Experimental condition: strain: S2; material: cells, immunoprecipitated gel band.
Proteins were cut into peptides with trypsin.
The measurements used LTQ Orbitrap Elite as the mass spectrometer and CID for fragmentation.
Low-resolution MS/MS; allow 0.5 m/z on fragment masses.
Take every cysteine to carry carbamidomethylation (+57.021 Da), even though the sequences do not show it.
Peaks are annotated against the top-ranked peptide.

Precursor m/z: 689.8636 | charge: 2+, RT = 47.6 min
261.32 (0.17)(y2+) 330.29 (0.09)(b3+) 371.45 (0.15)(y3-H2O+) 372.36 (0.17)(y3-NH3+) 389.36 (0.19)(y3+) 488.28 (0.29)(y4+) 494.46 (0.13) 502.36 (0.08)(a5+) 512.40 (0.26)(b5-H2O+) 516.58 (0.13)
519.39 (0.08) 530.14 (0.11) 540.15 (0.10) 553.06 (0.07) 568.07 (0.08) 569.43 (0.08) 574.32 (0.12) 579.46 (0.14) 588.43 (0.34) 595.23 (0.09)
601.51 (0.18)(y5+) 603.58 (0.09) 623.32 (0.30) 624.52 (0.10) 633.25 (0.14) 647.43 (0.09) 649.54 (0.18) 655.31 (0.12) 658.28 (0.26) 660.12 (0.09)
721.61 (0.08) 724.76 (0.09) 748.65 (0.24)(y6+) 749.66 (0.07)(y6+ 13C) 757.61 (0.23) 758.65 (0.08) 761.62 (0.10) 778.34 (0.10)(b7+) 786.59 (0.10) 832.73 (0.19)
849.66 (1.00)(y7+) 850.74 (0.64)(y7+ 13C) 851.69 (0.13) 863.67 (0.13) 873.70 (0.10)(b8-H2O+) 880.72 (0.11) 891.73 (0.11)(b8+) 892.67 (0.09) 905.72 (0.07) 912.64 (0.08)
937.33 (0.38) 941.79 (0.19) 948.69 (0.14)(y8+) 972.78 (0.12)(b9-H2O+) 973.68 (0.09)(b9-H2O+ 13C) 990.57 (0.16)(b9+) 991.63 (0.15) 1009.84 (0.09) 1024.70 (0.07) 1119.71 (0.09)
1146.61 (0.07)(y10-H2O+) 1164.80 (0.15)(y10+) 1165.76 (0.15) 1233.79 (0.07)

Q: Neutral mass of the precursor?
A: Result 1377.713 Da; calc: (m/z − 1.00728) × 2.

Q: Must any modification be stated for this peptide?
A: Reportable modification: yes; oxidation on M7.

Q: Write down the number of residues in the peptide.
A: Length: 12 residues.

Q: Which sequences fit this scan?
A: LTDTVTM(ox)LVQNK [almost certain, 99%]

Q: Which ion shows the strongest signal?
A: At m/z 849.66: y7+, corresponding to the last 7 residues (TMLVQNK), charge 1+.

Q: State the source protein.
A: Discs large 5, isoform A (Dlg5, Q9VKG8), residues 1567 to 1578.

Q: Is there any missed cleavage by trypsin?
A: None present.